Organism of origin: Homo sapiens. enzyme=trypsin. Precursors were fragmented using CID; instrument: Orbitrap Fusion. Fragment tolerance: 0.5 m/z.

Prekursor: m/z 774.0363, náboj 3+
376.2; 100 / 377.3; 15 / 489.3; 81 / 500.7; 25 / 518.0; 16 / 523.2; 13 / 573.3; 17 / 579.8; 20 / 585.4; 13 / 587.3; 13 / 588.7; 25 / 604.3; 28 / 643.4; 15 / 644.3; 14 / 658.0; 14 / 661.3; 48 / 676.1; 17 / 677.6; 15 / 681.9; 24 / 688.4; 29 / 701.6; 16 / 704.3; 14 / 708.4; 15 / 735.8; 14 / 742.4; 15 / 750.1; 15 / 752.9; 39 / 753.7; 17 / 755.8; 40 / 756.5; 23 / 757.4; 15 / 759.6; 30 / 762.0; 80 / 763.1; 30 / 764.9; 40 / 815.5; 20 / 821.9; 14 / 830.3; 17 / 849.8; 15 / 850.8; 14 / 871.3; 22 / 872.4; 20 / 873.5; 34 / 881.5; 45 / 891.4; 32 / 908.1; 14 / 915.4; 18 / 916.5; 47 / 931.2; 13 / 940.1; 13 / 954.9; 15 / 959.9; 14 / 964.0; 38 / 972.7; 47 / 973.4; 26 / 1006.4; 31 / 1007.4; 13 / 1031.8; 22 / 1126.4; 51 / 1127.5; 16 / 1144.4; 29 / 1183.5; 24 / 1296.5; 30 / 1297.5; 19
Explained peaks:
* 376.2 = y1 +K(+229.16)
* 489.3 = y2 +L
* 604.3 = y3 +D
* 661.3 = y4 +G
* 891.4 = y6 +DD
* 1006.4 = y7 +D
* 588.7 = y9²⁺ +GL
* 681.9 = y10²⁺ +W
* 755.8 = y11²⁺ +F
* 881.5 = y13²⁺ +DH
* 931.2 = y14²⁺ +V
* 1144.4 = b9
* 658.0 = b11²⁺ +GL
* 830.3 = b14²⁺ +DDD
* 916.5 = b16²⁺ +GD
* 972.7 = b17²⁺ +L
* 587.3 = y3-NH3
* 579.8 = y9-H2O²⁺
* 1126.4 = b9-H2O
* 1296.5 = b11-H2O
* 849.8 = b15-H2O²⁺
* 964.0 = b17-H2O²⁺
* 377.3 = y1+i
* 1007.4 = y7+i
* 1127.5 = b9-H2O+i
* 1297.5 = b11-H2O+i
Potential peptides:
1. EQTTVDHFWGLDDDGDLK(+229.16) 99%
PTMs: a TMT 6/10/11-plex tag on K18 | Elemental formula: C99[13C]4H151N24[15N]O36 | Bonds covered: 11 of 17 | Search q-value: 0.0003 | Precursor neutral mass: 2319.087 Da | Order not fixed by the main ion series: E1-T4, D6-H7, G10-L11